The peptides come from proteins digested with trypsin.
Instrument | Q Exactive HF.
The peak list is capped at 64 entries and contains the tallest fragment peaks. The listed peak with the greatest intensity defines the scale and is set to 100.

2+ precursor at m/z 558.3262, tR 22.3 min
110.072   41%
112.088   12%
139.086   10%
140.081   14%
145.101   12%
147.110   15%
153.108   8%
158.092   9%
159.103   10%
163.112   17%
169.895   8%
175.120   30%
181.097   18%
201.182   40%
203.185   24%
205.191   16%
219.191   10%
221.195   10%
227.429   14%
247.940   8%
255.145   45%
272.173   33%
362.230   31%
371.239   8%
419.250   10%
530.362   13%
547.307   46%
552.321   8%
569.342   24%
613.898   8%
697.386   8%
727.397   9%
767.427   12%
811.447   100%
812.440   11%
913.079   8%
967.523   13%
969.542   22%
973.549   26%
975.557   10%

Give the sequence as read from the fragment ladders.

The precursor's neutral mass is 1114.638 Da, given m/z 558.3262 and charge 2+.

The y ladder begins at 19.018 (water plus a proton) and is read from the C-terminus:
y1 175.120: +156.102 = R
y2 272.173: +97.053 = P
y3 371.239: +99.066 = V
y5 569.342: +198.103 = tentatively P + T, order unknown
y6 697.386: +128.044 = Q
MH+ minus the last y ion: 418.26 = possibly N, or G + G, after taking off the terminal +304.21

b ions: N-terminus first, starting mass one proton (1.007):
b1 362.230: +361.223 = G with the terminal +304.21
b2 419.250: +57.020 = G
b3 547.307: +128.057 = Q

Result: (+304.21)-GGQ(198.103 Da)VPR, incomplete where a mass is shown.

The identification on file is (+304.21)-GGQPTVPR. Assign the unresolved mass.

PT weighs 198.100, for the gap of 198.103.
Total: 1114.640 Da calculated, 1114.638 Da from the precursor.

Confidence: almost certain, 99%
What each peak is: 175.120: y1, 272.173: y2, 371.239: y3, 569.342: y5, 697.386: y6, 362.230: b1, 419.250: b2, 547.307: b3, 158.092: y1-NH3, 255.145: y2-NH3, 552.321: y5-NH3, 727.397: b5-H2O, 112.088: immonium R-NH3